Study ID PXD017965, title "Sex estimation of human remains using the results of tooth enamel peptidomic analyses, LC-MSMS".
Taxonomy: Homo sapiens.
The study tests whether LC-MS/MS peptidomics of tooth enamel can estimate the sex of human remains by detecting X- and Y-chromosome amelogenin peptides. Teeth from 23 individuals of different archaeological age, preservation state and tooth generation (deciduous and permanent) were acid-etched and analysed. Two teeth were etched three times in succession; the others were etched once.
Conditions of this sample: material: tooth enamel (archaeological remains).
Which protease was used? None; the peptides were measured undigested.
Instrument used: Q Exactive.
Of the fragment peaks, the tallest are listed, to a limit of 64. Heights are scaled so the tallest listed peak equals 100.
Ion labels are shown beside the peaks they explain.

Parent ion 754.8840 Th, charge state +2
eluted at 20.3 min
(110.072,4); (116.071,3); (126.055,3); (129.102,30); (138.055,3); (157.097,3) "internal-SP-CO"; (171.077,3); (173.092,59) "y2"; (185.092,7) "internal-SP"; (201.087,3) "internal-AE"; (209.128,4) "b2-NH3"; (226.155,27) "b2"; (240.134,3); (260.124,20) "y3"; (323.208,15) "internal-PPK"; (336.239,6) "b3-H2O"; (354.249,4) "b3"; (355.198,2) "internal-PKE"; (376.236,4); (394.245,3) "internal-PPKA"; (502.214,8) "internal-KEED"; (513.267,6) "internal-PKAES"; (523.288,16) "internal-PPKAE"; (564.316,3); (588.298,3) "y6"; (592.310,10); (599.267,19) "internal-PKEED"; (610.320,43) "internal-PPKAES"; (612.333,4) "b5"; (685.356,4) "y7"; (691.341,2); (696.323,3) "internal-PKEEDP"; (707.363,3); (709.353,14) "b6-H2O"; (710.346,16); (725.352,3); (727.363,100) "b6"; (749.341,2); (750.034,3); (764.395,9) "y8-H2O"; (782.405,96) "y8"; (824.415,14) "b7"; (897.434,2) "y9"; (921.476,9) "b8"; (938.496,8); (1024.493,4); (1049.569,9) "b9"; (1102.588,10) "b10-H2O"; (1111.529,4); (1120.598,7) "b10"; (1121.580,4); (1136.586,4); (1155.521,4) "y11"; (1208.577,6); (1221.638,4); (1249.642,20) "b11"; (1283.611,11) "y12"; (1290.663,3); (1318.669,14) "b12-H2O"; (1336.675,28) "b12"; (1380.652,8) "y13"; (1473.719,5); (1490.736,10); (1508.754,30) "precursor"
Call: KPKEEDPPKAESPG 99%
Chemical formula: C65H105N17O24 | Precursor mass error: +1.1 ppm | Explained intensity: 81% | Bonds covered: 11 of 13 | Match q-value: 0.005 | Protein match: Enamelin (ENAM, Q9NRM1) | Location: 226-239 | Organism: Homo sapiens | Neutral mass: 1507.753 Da | Order not shown by the fragments: P13-G14